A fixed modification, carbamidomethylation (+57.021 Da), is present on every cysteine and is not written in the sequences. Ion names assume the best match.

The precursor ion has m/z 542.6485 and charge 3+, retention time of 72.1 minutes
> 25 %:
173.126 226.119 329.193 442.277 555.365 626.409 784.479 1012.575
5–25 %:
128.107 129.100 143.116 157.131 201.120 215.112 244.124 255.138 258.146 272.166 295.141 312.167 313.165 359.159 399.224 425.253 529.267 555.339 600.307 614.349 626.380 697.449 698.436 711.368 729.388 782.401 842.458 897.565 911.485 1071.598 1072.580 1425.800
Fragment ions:
y3 +GPR 329.19
y4 +L 442.28
y5 +L 555.37
y6 +A 626.41
y7 +A 697.45
y8 +S 784.48
y9 +L 897.57
y10 +D 1012.58
y14 1425.80
b2 +SL 201.12
b3 +G 258.15
b6 +LDK 614.35
b7 +D 729.39
b8 +L 842.46
y3-NH3 312.17
y4-NH3 425.25
b7-H2O 711.37
b9-H2O 911.49
a2 173.13
internal-DKD 359.16
internal-LGLD 399.22
Peptide matches:
* SLGLDKDLSAALLGPR (confidence 0.99)
PTMs: none
Chemical formula: C71H124N20O23
Explained intensity: 72%
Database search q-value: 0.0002
Precursor neutral mass: 1624.924 Da

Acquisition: Source species: Arabidopsis thaliana. Protein correlation profiling of native soluble leaf extracts from Arabidopsis to predict the composition of endogenous protein complexes. RuBisCO-depleted cytosol-enriched extracts from two biological replicates were separated by size exclusion and ion exchange chromatography, and each fraction was analysed by label-free LC-MS/MS; elution profiles were clustered to predict complexes. Protease for the digest: trypsin.